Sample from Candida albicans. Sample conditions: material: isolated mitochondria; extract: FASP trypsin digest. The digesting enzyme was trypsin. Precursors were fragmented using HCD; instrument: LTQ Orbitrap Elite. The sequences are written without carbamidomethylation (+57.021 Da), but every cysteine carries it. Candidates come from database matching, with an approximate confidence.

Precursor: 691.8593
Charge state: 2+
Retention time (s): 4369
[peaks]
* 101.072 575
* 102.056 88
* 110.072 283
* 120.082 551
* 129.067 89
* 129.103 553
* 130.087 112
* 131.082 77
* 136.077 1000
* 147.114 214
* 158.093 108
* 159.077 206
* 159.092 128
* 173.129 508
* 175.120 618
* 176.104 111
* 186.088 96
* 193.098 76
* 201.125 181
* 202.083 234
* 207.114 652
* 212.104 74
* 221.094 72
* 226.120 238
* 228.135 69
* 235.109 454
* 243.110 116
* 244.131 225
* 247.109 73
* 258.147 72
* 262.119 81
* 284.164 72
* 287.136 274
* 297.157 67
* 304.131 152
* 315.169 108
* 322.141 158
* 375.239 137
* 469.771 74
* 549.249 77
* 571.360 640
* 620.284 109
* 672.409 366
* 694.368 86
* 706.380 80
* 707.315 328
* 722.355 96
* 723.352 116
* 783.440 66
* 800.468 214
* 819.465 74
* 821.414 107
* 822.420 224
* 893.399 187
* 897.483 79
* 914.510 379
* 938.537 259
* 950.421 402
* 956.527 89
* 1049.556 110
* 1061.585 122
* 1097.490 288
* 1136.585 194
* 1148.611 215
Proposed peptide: YASFNQTPVSLR
Match confidence: confident
Modified residues: none
Chemical formula: C62H95N17O19
Monoisotopic mass: 1381.6990 Da
Precursor mass error: +3.6 ppm
Matched intensity: 56%
Backbone bonds with an ion: 8 of 11
Order not fixed by the main ion series: Y1-A2, P8-V9, S10-L11
Identified fragments: 136.077 [immonium Y] | 207.114 [a2+] | 571.360 [y5+] | 175.120 [y1+] | 101.072 [immonium Q] | 120.082 [immonium F] | 173.129 [int SL-CO] | 235.109 [b2+] | 914.510 [y8+] | 672.409 [y6+] | 1148.611 [y10+] | 800.468 [y7+] | 159.077 [int AS] | 201.125 [int SL] | 322.141 [b3+] | 304.131 [b3-H2O+] | 375.239 [y3+] | 1061.585 [y9+] | 243.110 [int NQ] | 158.093 [y1-NH3+] | 262.119 [int FN] | 897.483 [y8-NH3+] | 131.082 [int AS-CO] | 284.164 [int PVS] | 783.440 [y7-NH3+]